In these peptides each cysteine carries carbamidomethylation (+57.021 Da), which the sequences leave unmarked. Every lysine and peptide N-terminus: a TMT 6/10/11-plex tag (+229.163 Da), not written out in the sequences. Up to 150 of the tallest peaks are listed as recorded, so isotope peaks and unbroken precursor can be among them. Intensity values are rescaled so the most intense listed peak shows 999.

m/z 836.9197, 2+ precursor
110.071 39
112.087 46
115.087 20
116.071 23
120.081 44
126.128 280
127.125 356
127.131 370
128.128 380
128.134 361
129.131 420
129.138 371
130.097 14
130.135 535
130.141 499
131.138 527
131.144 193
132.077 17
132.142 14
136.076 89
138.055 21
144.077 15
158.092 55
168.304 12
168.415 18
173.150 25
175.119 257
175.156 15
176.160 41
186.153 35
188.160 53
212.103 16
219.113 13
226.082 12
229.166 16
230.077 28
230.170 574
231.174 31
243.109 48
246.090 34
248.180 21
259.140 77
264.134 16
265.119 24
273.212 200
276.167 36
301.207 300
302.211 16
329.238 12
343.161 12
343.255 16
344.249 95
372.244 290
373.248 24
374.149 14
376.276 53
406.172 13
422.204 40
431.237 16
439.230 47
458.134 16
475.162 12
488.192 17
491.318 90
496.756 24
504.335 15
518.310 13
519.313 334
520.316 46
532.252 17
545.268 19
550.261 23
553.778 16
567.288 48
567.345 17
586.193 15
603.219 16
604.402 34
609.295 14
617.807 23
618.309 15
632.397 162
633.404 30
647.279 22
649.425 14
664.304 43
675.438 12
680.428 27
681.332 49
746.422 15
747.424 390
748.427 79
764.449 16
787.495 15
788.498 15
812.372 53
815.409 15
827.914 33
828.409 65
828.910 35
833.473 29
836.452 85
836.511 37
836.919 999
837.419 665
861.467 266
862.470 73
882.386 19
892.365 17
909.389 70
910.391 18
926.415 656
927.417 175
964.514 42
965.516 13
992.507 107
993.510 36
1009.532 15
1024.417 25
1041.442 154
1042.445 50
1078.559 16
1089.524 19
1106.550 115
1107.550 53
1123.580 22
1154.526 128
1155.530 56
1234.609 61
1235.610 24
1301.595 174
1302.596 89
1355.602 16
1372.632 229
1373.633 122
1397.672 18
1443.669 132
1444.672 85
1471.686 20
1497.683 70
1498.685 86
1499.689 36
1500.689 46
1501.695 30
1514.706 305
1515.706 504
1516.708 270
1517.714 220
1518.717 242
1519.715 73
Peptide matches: {"AAFIDNMNQYTR": "firm"}
Chemical formula: C70[13C]4H114N19[15N]O22S
Monoisotopic mass: 1671.8242 Da
Cleavages seen: 11 of 11
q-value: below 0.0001
Protein match: Kynurenine--oxoglutarate transaminase 3 (Kyat3, Q71RI9)
Residues: 89-100
Precursor neutral mass: 1671.825 Da
Labelled peaks:
imm(R-17): 112.087
imm(F): 120.081
reporter: 126.128
reporter: 127.125
reporter: 127.131
reporter: 128.128
reporter: 128.134
reporter: 129.131
reporter: 129.138
reporter: 130.135
reporter: 130.141
reporter: 131.138
reporter: 131.144
reporter 13C: 132.142
imm(Y): 136.076
y(1)-17: 158.092
y(1): 175.119
int. AF: 219.113
int. DN: 230.077
cleaved tag: 230.170
cleaved tag 13C: 231.174
int. NQ: 243.109
int. NM: 246.090
y(2)-17: 259.140
int. YT: 265.119
a(1): 273.212
y(2): 276.167
b(1): 301.207
b(1) 13C: 302.211
int. IDN: 343.161
a(2): 344.249
b(2): 372.244
b(2) 13C: 373.248
int. MNQ: 374.149
int. NQY: 406.172
y(3)-17: 422.204
y(3): 439.230
int. DNMN: 475.162
int. NMNQ: 488.192
a(3): 491.318
b(3): 519.313
b(3) 13C: 520.316
y(4)-17: 550.261
y(4): 567.288
a(4): 604.402
b(4): 632.397
b(4) 13C: 633.404
y(5)-17: 664.304
y(5): 681.332
b(5): 747.424
b(5) 13C: 748.427
y(6): 812.372
parent-18^2+: 827.914
parent-17^2+: 828.409
parent-17^2+ 13C: 828.910
a(6): 833.473
parent^2+: 836.919
parent^2+ 13C: 837.419
b(6): 861.467
b(6) 13C: 862.470
y(7)-17: 909.389
y(7)-17 13C: 910.391
y(7): 926.415
y(7) 13C: 927.417
a(7): 964.514
a(7) 13C: 965.516
b(7): 992.507
b(7) 13C: 993.510
y(8)-17: 1024.417
y(8): 1041.442
y(8) 13C: 1042.445
a(8): 1078.559
b(8)-17: 1089.524
b(8): 1106.550
b(8) 13C: 1107.550
y(9): 1154.526
y(9) 13C: 1155.530
b(9): 1234.609
b(9) 13C: 1235.610
y(10): 1301.595
y(10) 13C: 1302.596
y(11)-17: 1355.602
y(11): 1372.632
y(11) 13C: 1373.633
b(10): 1397.672

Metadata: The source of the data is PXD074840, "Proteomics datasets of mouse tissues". The sample was obtained from Mus musculus. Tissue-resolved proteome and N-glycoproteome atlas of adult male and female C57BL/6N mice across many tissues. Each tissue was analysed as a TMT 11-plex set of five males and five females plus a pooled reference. Recorded for this sample: strain: C57BL/6N; sex: male and female mixed in TMT set. Proteolytic enzyme: trypsin. Fragmentation: HCD; instrument: Orbitrap Exploris 240.